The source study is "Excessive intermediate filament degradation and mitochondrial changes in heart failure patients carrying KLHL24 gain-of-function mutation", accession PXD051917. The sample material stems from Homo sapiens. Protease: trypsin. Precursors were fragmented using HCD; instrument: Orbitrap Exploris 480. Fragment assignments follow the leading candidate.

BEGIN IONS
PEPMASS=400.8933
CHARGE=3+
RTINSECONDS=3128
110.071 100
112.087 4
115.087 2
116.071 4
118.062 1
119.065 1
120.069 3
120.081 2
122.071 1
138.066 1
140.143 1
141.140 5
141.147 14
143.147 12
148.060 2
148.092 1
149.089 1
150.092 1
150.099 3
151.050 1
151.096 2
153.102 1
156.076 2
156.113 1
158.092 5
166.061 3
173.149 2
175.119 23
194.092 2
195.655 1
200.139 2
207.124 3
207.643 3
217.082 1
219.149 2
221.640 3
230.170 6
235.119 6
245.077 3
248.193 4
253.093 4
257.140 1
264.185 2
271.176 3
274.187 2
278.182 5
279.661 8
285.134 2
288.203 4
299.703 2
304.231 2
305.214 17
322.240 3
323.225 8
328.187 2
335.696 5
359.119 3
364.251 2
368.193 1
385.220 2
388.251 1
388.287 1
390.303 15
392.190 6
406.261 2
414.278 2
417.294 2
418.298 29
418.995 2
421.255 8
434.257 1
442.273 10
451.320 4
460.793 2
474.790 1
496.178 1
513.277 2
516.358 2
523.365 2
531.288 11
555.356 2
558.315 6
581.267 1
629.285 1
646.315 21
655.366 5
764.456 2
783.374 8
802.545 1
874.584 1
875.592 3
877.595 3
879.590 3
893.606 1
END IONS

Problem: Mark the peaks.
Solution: imm. H (110.07), b1 (418.30), y1 (175.12), y5 (646.32), intact tag (305.21), a1 (390.30), y4 (531.29), y6 (783.37), y6(2+) (392.19), b2(2+) (278.18), b3(2+) (335.70), y1-17 (158.09), imm. R-17 (112.09), int HD (253.09), y2 (288.20), int DEN (359.12), y2-17 (271.18), int DE (245.08), y3-17 (385.22), y4-18 (513.28), b2 (555.36), int DE-28 (217.08), y4-18(2+) (257.14), int HDEN (496.18), y5-17 (629.29)

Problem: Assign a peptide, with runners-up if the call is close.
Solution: [TMTpro]-IHDENLR (confidence 0.98)

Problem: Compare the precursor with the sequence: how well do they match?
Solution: The error is -0.2 ppm relative to the theoretical m/z of 400.8934.

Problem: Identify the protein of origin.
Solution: Luc7-like protein 3 (LUC7L3, O95232), residues 61 to 67.

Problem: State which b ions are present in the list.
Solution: b1, b2 and b3.